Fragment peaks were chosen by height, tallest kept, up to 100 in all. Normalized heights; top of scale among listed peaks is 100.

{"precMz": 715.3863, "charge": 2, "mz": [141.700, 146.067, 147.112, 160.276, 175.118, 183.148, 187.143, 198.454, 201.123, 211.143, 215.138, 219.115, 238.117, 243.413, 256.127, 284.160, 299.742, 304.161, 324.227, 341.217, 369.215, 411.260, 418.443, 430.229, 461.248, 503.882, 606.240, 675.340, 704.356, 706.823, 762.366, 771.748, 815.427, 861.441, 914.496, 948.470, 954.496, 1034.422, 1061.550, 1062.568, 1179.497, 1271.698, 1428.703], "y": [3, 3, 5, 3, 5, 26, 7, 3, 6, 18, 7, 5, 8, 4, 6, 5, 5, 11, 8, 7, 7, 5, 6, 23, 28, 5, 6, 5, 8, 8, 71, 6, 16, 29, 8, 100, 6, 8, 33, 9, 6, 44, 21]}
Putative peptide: ASPLLSVSVDGTQR
Reliability: confident, 99%
Close rivals: none
Modified residues: none | Explained intensity: 68% | Bond coverage: 9 of 13 | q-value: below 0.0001 | Protein match: Propionyl-CoA carboxylase alpha chain, mitochondrial (PCCA, P05165) | Species: Homo sapiens | Precursor neutral mass: 1428.758 Da | Termini: one end was not made by the enzyme | Order taken from the database: A1-S2, V9-D10, G11-Q13
Annotated peaks: 175.118 = y1 | 183.148 = int PL-CO | 201.123 = int LS | 211.143 = int PL | 238.117 = b3-H2O | 256.127 = b3 | 324.227 = int PLL | 341.217 = a4 | 369.215 = b4 | 411.260 = int SPLL | 461.248 = y4 | 675.340 = y6 | 762.366 = y7 | 861.441 = y8 | 948.470 = y9 | 1061.550 = y10 | 1271.698 = y12

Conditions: Taxonomy: Homo sapiens. Recorded for this sample: strain: HCT116; material: cells; treatment: doxorubicin and biotin; dose: doxorubicin 1 µM; biotin 50 µM; time: 24 h; medium: McCoy's 5A with dialyzed FBS; extract: streptavidin enrichment of biotinylated proteins. Enzyme used for proteolysis: trypsin. These spectra were measured on Q Exactive. Fragment m/z values are singly charged equivalents where a charge could be assigned, and as recorded otherwise.